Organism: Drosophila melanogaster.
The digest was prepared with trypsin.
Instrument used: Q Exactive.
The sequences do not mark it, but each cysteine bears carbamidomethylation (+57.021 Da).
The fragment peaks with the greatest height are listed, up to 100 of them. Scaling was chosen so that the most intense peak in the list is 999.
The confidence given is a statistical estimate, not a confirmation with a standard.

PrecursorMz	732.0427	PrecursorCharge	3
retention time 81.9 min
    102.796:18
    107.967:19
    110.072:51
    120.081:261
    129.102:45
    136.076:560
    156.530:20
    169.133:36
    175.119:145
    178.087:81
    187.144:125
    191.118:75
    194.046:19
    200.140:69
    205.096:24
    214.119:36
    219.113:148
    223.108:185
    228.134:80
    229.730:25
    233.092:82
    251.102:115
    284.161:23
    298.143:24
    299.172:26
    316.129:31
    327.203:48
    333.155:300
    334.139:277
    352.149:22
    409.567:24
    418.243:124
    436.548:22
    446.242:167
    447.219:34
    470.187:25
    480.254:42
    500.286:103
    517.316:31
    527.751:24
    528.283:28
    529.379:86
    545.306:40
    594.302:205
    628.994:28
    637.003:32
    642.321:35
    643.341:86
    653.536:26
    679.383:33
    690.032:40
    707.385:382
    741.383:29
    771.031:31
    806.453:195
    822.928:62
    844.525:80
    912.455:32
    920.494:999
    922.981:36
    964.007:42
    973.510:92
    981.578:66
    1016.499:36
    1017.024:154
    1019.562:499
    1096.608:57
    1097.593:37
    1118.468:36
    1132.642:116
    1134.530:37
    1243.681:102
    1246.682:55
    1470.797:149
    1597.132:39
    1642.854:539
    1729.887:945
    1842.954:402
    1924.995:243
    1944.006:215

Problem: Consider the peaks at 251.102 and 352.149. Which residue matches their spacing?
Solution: The observed gap, 101.047, agrees with the residue mass of threonine (T), 101.048.

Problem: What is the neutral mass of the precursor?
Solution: Computed: 2193.106 Da. Method: (m/z − 1.00728) × 3.

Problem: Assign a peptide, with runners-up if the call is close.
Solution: YSTLSGDNLFDHLSDIIKR
Estimated probability: 0.99

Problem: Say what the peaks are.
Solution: 110.072 -> H immonium | 120.081 -> F immonium | 136.076 -> Y immonium | 175.119 -> y1 | 200.140 -> y3-NH3++ | 223.108 -> a2 | 228.134 -> int NL | 233.092 -> b2-H2O | 251.102 -> b2 | 334.139 -> b3-H2O | 352.149 -> b3 | 447.219 -> b4-H2O | 529.379 -> y4 | 844.525 -> y7 | 964.007 -> y17-NH3++ | 981.578 -> y8 | 1096.608 -> y9 | 1243.681 -> y10 | 1470.797 -> y12 | 1642.854 -> y14 | 1729.887 -> y15 | 1842.954 -> y16 | 1944.006 -> y17
Probably mixed in: FANLVNVINFSAR [z=2] - 219.113 -> b2 | 333.155 -> b3 | 480.254 -> y4 | 545.306 -> b5 | 594.302 -> y5 | 707.385 -> y6 | 806.453 -> y7 | 920.494 -> y8 | 1019.562 -> y9 | 1132.642 -> y10 | 1246.682 -> y11